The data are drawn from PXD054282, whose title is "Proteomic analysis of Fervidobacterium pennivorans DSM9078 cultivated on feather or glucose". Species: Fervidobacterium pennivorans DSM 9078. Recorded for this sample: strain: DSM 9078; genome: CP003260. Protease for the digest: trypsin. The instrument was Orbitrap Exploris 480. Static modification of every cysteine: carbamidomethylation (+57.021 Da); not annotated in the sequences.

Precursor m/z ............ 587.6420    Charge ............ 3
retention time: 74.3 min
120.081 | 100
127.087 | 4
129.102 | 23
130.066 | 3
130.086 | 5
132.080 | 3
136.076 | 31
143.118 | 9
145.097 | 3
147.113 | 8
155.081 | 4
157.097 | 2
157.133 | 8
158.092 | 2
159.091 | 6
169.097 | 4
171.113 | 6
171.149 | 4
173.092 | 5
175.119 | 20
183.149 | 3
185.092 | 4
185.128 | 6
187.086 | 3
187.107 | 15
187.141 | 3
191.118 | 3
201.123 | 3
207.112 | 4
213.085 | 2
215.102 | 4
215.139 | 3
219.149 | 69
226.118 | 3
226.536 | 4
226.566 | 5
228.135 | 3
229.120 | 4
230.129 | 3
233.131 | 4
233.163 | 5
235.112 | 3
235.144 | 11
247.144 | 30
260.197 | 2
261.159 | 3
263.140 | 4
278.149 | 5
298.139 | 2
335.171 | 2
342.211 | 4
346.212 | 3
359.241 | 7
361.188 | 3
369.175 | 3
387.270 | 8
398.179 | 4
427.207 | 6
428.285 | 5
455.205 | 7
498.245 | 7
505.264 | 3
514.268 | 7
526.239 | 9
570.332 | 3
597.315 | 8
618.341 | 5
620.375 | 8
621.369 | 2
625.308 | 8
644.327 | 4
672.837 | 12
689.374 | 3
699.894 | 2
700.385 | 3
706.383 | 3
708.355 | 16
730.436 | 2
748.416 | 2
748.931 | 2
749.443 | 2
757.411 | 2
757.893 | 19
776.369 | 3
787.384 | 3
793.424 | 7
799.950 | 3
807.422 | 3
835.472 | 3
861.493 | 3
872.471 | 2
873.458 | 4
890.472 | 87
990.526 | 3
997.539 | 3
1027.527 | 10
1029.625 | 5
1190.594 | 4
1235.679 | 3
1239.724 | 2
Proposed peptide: FVVAGPYHPSFGDLVR
Assignment confidence: 0.99
Other contenders: none
Modified residues: none
Calculated mass: 1759.9046 Da
Mass error: -0.2 ppm
Intensity explained: 62%
Bond coverage: 12 of 15
Protein: Histone acetyltransferase (Ferpe_0991, H9UC57)
Protein positions: 245-260
Species: Fervidobacterium pennivorans
Measured neutral mass: 1759.904 Da
Fragment annotation:
175.119 → y1
387.270 → y3
706.383 → y6
793.424 → y7
890.472 → y8
1027.527 → y9
514.268 → y9++
1190.594 → y10
644.327 → y11++
672.837 → y12++
708.355 → y13++
757.893 → y14++
807.422 → y15++
247.144 → b2
346.212 → b3
158.092 → y1-NH3
505.264 → y9-H2O++
219.149 → a2
127.087 → internal GP-CO
143.118 → internal VA-CO
155.081 → internal GP
157.097 → internal PS-CO
171.113 → internal VA
185.092 → internal PS
201.123 → internal DL-CO
226.118 → internal AGP
228.135 → internal VAG
229.120 → internal DL
398.179 → internal PYH
455.205 → internal GPYH
120.081 → imm(F)
136.076 → imm(Y)